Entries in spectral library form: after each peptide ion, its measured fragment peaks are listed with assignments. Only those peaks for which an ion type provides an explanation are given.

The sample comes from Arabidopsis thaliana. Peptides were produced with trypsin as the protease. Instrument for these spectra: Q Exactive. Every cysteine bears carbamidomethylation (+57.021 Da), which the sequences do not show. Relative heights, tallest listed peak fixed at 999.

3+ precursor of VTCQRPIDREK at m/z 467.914
129.10	89	y1-18
133.04	30	Imm-C(cam)
173.13	179	a2
201.12	86	b2
432.26	54	y3
521.29	80	y8^2
592.31	48	y9-18^2
592.79	57	y9-17^2
601.31	580	y9^2
643.32	115	y10-17^2
651.83	999	y10^2
757.42	71	y6
Chance of being right: 99%